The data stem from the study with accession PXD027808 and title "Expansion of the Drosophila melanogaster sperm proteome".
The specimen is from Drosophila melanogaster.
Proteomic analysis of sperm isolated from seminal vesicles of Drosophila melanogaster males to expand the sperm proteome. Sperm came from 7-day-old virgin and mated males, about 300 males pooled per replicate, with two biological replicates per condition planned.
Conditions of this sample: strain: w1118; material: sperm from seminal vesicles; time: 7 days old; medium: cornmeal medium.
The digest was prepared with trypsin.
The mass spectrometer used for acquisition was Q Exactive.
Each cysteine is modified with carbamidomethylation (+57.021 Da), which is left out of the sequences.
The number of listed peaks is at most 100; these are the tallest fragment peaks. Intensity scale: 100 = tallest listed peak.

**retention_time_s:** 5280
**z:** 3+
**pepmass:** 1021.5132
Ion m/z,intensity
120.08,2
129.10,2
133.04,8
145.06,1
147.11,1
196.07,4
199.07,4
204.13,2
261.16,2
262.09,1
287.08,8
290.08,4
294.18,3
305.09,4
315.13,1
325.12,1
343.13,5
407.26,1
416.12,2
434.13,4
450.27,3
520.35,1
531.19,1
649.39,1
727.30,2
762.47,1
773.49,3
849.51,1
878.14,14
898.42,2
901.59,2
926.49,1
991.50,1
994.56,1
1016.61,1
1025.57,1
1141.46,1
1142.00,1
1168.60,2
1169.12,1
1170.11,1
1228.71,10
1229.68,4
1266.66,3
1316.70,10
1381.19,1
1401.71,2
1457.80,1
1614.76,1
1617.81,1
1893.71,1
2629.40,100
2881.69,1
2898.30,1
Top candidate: GSCEPPVLLELSYCGTAPDDKPILFVGK, 99%
PTMs: only the fixed ones
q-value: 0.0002
Source protein: Cytosol aminopeptidase (S-Lap7, Q500X4)
Organism: Drosophila melanogaster
Neutral mass: 3061.518 Da
Order not fixed by the main ion series: G1-S2, P6-V7, L8-C14, G15-A17, P18-D19, P22-L24, F25-V26
Fragment assignments: 147.11 is y1 +K, 204.13 is y2 +G, 450.27 is y4 +FV, 773.49 is y7 +PIL, 901.59 is y8 +K, 1016.61 is y9 +D, 1228.71 is y11 +PD, 1457.80 is y14 +GTA, 2629.40 is y24, 145.06 is b2 +GS, 305.09 is b3 +C, 434.13 is b4 +E, 531.19 is b5 +P, 727.30 is b7 +PV, 129.10 is y1-H2O, 287.08 is b3-H2O, 416.12 is b4-H2O, 261.16 is int(LF), 262.09 is int(CE-CO), 290.08 is int(CE), 294.18 is int(PPV), 407.26 is int(PPVL), 520.35 is int(PPVLL), 649.39 is int(PPVLLE), 120.08 is Imm-F, 133.04 is Imm-C(cam)